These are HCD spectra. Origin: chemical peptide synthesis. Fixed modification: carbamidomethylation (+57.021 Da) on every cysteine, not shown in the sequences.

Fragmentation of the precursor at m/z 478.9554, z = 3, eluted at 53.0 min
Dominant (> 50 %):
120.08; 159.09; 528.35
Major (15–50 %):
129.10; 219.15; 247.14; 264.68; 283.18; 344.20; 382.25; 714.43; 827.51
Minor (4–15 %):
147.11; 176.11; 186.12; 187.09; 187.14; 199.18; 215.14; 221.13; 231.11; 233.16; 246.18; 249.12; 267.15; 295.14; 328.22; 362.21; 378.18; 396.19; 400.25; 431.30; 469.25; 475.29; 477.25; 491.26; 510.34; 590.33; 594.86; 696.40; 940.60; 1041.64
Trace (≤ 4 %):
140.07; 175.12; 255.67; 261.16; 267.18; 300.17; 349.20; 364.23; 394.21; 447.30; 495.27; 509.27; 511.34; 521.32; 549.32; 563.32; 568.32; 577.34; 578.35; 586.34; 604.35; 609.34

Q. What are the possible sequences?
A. VFFTLLWPGKVK, probability 0.99

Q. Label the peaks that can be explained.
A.
ion	m/z
y1	147.11
y2	246.18
y4	431.30
y5	528.35
y5^2+	264.68
y6	714.43
y7	827.51
y8	940.60
y9	1041.64
y9^2+	521.32
y10^2+	594.86
b2	247.14
b3	394.21
y1-H2O	129.10
b4-H2O	477.25
b5-H2O	590.33
b10-H2O^2+	586.34
a2	219.15
int. GK	186.12
int. TL-CO	187.14
int. TL	215.14
int. FT-CO	221.13
int. FT-H2O	231.11
int. FT	249.12
int. FF-CO	267.15
int. PGK	283.18
int. FF	295.14
int. LW	300.17
int. TLL	328.22
int. FTL-H2O	344.20
int. FTL	362.21
int. FFT-H2O	378.18
int. PGKV	382.25
int. FFT	396.19
int. WPGK	469.25
int. FTLL	475.29
int. FFTL	509.27
immonium F	120.08
immonium W	159.09

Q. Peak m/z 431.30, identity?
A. The ion observed at m/z 431.30 is y4. It represents the last 4 residues (GKVK), charge 1+.

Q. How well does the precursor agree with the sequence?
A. The calculated value is m/z 478.9551, and the resulting error is +0.6 ppm.